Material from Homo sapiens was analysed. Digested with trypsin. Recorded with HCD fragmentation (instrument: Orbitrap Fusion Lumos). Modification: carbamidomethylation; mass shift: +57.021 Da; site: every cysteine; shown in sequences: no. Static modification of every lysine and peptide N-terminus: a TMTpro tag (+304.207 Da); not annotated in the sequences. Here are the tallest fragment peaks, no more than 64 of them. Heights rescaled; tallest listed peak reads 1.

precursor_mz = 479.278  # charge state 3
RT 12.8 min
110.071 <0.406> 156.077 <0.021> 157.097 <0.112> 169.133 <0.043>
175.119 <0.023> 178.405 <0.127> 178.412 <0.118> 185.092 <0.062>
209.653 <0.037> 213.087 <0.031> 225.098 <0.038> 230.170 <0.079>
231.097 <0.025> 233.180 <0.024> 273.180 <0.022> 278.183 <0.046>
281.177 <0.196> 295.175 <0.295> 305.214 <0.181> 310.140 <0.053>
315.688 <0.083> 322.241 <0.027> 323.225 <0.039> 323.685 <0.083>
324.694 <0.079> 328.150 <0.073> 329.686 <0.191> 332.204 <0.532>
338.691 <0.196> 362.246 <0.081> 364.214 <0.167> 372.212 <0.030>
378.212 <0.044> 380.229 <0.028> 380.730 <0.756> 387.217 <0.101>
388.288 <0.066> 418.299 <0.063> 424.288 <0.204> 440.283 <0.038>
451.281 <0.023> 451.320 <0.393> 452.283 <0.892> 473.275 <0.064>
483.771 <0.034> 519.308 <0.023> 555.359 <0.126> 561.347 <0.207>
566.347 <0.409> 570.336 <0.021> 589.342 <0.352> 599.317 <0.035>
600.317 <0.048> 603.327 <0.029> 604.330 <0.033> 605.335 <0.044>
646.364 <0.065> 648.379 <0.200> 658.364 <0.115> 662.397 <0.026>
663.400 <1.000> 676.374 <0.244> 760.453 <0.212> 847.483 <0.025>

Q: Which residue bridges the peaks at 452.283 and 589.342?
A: Gap of 137.059 observed, consistent with residue mass 137.059 for histidine (H).

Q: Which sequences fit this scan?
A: FHSPPDK, 0.99

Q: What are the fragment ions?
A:
663.400	y_3
452.283	b_1
380.730	y_4²⁺
332.204	y_3²⁺
566.347	y_2
110.071	immonium H
451.320	y_1
589.342	b_2
295.175	b_2²⁺
676.374	b_3
760.453	y_4
561.347	a_2
424.288	a_1
648.379	a_3
338.691	b_3²⁺
329.686	b_3-H2O²⁺
305.214	cleaved tag
658.364	b_3-H2O
157.097	SP-CO internal
387.217	b_4²⁺
473.275	precursor-H2O³⁺
185.092	SP internal
310.140	PPD internal
378.212	b_4-H2O²⁺
225.098	HS internal
483.771	y_6-H2O²⁺
213.087	PD internal
847.483	y_5

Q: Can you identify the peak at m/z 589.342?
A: m/z 589.342 is identified as b_2, representing the first 2 residues (FH), charge 1+.

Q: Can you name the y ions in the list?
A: y1, y2, y3, y4 and y5.